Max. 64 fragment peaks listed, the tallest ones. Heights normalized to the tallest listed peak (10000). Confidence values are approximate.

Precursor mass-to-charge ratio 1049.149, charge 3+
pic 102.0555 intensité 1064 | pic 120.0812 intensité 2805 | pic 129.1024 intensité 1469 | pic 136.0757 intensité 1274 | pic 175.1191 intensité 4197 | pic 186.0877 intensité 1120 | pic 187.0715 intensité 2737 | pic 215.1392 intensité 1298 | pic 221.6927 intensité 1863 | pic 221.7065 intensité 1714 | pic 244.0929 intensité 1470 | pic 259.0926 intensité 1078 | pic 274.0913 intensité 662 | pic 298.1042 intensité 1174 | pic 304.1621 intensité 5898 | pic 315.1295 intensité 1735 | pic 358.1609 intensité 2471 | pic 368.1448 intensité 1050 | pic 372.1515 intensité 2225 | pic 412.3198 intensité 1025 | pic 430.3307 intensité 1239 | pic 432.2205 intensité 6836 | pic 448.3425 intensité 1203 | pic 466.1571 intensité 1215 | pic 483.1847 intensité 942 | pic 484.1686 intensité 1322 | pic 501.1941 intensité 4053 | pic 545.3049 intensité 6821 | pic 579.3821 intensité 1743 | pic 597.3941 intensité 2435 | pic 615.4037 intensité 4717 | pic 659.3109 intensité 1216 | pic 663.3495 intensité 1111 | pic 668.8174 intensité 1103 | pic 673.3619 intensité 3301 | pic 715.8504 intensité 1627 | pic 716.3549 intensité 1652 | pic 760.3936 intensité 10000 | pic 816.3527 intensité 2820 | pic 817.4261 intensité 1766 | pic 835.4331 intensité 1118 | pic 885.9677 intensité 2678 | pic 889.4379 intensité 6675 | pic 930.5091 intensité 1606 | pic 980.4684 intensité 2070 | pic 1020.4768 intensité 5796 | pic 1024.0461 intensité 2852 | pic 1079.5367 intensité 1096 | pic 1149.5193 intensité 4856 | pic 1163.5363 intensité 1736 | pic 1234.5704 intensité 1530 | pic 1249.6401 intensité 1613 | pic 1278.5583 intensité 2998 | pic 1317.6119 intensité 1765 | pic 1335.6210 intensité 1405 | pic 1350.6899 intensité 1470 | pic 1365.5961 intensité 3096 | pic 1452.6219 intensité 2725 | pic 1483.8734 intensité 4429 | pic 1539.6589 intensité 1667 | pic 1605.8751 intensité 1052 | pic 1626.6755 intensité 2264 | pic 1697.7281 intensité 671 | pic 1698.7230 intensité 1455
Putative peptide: GEGQEPAFSFLATLASSSSEEMESQLQER
Estimated confidence: 0.99
Chemical formula: C132H205N35O52S; Calculated mass: 3144.4194 Da; Share of listed intensity explained: 63%; Source protein: E3 ubiquitin-protein ligase BRE1A (RNF20, Q5VTR2); Species: Homo sapiens; Measured neutral mass: 3144.425 Da
Identified fragments:
pic 102.0555 intensité 1064 immonium E | pic 120.0812 intensité 2805 immonium F | pic 129.1024 intensité 1469 ? | pic 136.0757 intensité 1274 ? | pic 175.1191 intensité 4197 y1 | pic 186.0877 intensité 1120 GQ internal | pic 187.0715 intensité 2737 b2 | pic 215.1392 intensité 1298 TL internal | pic 221.6927 intensité 1863 ? | pic 221.7065 intensité 1714 ? | pic 244.0929 intensité 1470 b3 | pic 259.0926 intensité 1078 EE internal | pic 274.0913 intensité 662 ? | pic 298.1042 intensité 1174 ? | pic 304.1621 intensité 5898 y2 | pic 315.1295 intensité 1735 EGQ internal | pic 358.1609 intensité 2471 ? | pic 368.1448 intensité 1050 ? | pic 372.1515 intensité 2225 b4 | pic 412.3198 intensité 1025 ? | pic 430.3307 intensité 1239 ? | pic 432.2205 intensité 6836 y3 | pic 448.3425 intensité 1203 ? | pic 466.1571 intensité 1215 ? | pic 483.1847 intensité 942 b5-H2O | pic 484.1686 intensité 1322 b5-NH3 | pic 501.1941 intensité 4053 b5 | pic 545.3049 intensité 6821 y4 | pic 579.3821 intensité 1743 ? | pic 597.3941 intensité 2435 ? | pic 615.4037 intensité 4717 ? | pic 659.3109 intensité 1216 ? | pic 663.3495 intensité 1111 PAFSFL internal | pic 668.8174 intensité 1103 ? | pic 673.3619 intensité 3301 y5 | pic 715.8504 intensité 1627 ? | pic 716.3549 intensité 1652 ? | pic 760.3936 intensité 10000 y6 | pic 816.3527 intensité 2820 b8 | pic 817.4261 intensité 1766 ? | pic 835.4331 intensité 1118 ? | pic 885.9677 intensité 2678 ? | pic 889.4379 intensité 6675 y7 | pic 930.5091 intensité 1606 ? | pic 980.4684 intensité 2070 ? | pic 1020.4768 intensité 5796 y8 | pic 1024.0461 intensité 2852 ? | pic 1079.5367 intensité 1096 ? | pic 1149.5193 intensité 4856 y9 | pic 1163.5363 intensité 1736 b11 | pic 1234.5704 intensité 1530 b12 | pic 1249.6401 intensité 1613 ? | pic 1278.5583 intensité 2998 y10 | pic 1317.6119 intensité 1765 b13-H2O | pic 1335.6210 intensité 1405 b13 | pic 1350.6899 intensité 1470 ? | pic 1365.5961 intensité 3096 y11 | pic 1452.6219 intensité 2725 y12 | pic 1483.8734 intensité 4429 ? | pic 1539.6589 intensité 1667 y13 | pic 1605.8751 intensité 1052 ? | pic 1626.6755 intensité 2264 ? | pic 1697.7281 intensité 671 y15 | pic 1698.7230 intensité 1455 ?

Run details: The sample material stems from Homo sapiens. The sample: material: bladder tissue; method: LC-MS/MS, Q Exactive HF. Cleavage enzyme: trypsin. The fragmentation method was HCD.